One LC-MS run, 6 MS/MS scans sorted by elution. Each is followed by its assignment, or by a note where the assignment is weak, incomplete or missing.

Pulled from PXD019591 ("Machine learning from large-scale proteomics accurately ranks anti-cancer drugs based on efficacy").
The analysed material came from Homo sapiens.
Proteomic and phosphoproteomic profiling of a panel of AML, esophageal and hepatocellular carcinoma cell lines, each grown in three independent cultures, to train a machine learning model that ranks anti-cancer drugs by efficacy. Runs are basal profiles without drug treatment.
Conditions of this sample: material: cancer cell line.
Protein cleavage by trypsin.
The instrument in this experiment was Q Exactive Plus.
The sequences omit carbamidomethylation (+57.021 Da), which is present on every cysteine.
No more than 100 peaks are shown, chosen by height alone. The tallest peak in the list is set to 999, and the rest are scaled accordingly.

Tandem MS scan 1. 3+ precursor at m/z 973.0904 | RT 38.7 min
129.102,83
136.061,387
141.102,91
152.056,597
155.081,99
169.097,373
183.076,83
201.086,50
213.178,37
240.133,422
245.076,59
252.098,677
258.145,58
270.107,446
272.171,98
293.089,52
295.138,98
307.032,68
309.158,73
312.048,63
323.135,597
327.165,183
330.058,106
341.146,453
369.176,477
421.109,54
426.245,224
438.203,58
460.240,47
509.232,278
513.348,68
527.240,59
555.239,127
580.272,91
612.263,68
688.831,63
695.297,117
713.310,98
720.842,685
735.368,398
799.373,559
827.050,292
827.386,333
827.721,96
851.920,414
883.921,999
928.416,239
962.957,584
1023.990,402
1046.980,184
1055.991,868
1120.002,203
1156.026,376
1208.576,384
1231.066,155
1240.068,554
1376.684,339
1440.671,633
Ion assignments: y2 +PR at 272.171, y4 +PG at 426.245, y7 +PEM(ox) at 799.373, y8 +E at 928.416, y13 at 1440.671, y13++ at 720.842, y16++ +PTQ at 883.921, y18++ +GT at 962.957, y20++ +GE at 1055.991, y22++ +AE at 1156.026, y24++ +PA at 1240.068, b2 +(ac)-SA at 201.086, y13-CH4SO at 1376.684, y16-CH4SO++ at 851.920, y20-CH4SO++ at 1023.990, y20-H2O++ at 1046.980, y24-H2O++ at 1231.066, b2-H2O at 183.076, b3-H3PO4 at 270.107, b4-H3PO4 at 341.146, b4-H2O at 421.109, b5-H3PO4 at 438.203, b6-H3PO4 at 509.232, b7-H3PO4 at 580.272, internal AP-CO at 141.102, internal PG at 155.081, internal AP at 169.097, internal APA at 240.133, internal EK at 258.145, internal PTQ-H2O at 309.158, internal PTQ at 327.165, internal PAAE at 369.176, internal PAAEGE at 555.239
Possible peptides:
- (ac)-SAS(ph)APAAEGEGTPTQPASEKEPEM(ox)PGPR, 0.50
- (ac)-S(ph)ASAPAAEGEGTPTQPASEKEPEM(ox)PGPR, 0.45

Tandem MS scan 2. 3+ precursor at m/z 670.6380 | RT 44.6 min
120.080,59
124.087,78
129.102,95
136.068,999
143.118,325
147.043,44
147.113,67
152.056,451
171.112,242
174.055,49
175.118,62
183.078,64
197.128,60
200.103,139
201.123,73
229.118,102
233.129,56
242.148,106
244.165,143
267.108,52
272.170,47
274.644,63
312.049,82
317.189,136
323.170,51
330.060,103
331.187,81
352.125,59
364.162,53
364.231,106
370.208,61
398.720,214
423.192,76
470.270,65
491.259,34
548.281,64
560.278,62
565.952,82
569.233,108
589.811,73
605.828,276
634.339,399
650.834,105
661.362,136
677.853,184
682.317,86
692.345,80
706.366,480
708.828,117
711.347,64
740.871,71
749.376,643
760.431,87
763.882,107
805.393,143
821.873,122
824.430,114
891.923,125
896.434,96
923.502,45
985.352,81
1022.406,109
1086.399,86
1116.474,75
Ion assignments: nothing assigned
Possible peptides: unknown

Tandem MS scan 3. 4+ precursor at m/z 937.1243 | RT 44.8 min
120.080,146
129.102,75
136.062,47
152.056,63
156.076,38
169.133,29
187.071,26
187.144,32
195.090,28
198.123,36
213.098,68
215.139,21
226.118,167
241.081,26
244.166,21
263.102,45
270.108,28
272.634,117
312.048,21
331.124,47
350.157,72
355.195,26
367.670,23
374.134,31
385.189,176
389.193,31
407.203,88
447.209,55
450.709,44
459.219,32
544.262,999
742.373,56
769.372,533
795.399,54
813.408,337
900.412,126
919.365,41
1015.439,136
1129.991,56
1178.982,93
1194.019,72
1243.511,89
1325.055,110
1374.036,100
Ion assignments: nothing assigned
Possible peptides: not identified

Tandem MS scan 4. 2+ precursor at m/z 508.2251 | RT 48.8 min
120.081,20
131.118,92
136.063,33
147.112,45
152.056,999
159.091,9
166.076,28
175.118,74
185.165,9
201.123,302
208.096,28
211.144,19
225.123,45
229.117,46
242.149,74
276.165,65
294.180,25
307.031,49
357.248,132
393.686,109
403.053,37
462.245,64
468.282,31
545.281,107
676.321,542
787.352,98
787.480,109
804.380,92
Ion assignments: y1 +R at 175.118, y2 +T at 276.165, y3 +W at 462.245, b2 +IQ at 242.149, y4-H3PO4 at 545.281, y5-H3PO4 at 676.321, y6-H3PO4 at 804.380, b2-NH3 at 225.123, imm. W at 159.091
Possible peptides:
- IQMT(ph)WTR, 0.95
Explained intensity: 33%

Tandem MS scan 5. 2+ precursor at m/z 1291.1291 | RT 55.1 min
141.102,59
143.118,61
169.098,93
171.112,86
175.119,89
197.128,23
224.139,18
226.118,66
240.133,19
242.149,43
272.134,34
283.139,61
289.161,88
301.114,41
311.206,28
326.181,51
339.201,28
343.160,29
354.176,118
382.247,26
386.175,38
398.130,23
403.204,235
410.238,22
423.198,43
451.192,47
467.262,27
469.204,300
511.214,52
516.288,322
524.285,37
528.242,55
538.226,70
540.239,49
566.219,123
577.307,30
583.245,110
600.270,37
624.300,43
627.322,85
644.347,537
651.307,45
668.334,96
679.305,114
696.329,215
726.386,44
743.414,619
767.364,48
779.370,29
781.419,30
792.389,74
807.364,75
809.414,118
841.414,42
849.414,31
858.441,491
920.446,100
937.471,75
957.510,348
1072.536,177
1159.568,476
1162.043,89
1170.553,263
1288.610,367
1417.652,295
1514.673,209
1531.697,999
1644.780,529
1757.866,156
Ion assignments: nothing assigned
Possible peptides: no peptide assigned

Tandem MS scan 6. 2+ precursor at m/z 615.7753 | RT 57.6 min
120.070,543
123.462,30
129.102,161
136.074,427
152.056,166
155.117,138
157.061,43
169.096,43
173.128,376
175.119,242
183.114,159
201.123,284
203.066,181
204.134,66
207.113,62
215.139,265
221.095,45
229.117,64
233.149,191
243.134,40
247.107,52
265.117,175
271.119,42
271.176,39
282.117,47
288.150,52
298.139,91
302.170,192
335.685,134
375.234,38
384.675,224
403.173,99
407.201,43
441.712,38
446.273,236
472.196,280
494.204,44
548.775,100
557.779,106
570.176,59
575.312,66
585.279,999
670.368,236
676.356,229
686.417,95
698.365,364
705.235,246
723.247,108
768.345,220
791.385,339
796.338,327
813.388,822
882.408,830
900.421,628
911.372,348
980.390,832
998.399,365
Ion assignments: nothing assigned
Possible peptides: unassigned